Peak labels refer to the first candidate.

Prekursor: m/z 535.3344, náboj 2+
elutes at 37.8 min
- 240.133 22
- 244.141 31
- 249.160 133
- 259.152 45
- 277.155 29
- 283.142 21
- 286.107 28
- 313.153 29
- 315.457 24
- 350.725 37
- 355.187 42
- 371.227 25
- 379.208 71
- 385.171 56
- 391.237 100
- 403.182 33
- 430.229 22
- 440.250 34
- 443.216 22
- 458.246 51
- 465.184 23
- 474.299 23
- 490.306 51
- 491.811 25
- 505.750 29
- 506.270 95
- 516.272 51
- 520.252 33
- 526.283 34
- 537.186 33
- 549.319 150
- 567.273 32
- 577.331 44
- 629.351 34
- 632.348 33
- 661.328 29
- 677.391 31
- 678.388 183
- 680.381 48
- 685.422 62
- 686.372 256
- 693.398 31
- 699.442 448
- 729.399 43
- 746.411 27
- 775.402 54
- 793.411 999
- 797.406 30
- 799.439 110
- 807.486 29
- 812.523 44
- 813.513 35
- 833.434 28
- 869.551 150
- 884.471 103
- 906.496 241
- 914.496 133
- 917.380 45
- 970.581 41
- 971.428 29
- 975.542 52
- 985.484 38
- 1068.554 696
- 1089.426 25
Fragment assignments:
ion	m/z
b3-H2O	240.13
b4	371.23
y6	699.44
y7	812.52
y8	869.55
y9	970.58
Likeliest peptide: VTGLPQITIK
Certainty: 0.90
Formula: C49H88N12O14; Precursor mass error: -0.0 ppm; Explained intensity: 13%; Backbone bonds with an ion: 4 of 9; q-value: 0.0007; Stretches of unproven order: P5-K10

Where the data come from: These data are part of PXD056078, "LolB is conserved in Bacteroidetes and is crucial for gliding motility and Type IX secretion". The sample derives from Flavobacterium johnsoniae. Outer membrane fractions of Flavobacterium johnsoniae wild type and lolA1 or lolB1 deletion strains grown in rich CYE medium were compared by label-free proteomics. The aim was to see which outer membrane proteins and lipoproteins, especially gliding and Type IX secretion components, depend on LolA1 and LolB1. Cleaved with trypsin. Data were collected on timsTOF Pro.